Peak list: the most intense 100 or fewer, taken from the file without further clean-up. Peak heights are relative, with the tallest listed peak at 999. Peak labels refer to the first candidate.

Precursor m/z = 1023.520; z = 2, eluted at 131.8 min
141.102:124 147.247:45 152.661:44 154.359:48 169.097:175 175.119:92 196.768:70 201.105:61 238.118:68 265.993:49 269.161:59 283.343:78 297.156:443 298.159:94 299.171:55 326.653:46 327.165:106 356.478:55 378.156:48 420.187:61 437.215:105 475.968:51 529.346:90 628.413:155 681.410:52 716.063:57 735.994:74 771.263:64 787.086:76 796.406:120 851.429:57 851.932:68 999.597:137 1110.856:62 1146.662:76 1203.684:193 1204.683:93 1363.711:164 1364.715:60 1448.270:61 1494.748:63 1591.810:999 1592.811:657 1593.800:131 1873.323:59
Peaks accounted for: 175.119 y(1) +R, 529.346 y(4) +QIL, 628.413 y(5) +V, 999.597 y(9), 1146.662 y(10) +F, 1203.684 y(11) +G, 1363.711 y(12) +C(cam), 1494.748 y(13) +M, 1591.810 y(14) +P, 796.406 y(14)++, 327.165 b(4), 851.429 y(15)-H2O++, 851.932 y(15)-NH3++, 238.118 b(3)-H2O, 437.215 b(5)-H2O, 299.171 a(4), 141.102 internal PA-CO, 169.097 internal PA, 297.156 internal PAQ, 420.187 internal FSNA, 298.159 internal PAQ isotope, 1204.683 y(11) isotope, 1364.715 y(12) isotope, 1592.811 y(14) isotope
Hits:
- GTPAQPMC(cam)GFSNAVVQILR 0.99
Modifications: carbamidomethylation on C8 | Formula: C88H144N26O26S2 | Calculated monoisotopic mass: 2045.0187 Da | Share of listed intensity explained: 77% | Bonds covered: 10 of 18 | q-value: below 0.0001 | Source protein: Glutaredoxin-related protein 5, mitochondrial (glrx5, A0A8C4H2B4) | Location: 60-78 | Observed mass: 2045.025 Da | Residues whose order the peaks leave open: G1-A4, S11-V14, Q16-L18

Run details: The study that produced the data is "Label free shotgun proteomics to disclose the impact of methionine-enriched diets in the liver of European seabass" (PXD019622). Origin (species): Dicentrarchus labrax. Conditions of this sample: material: liver; time: 85 days of feeding. For digestion, trypsin was used. Data acquired on Q Exactive.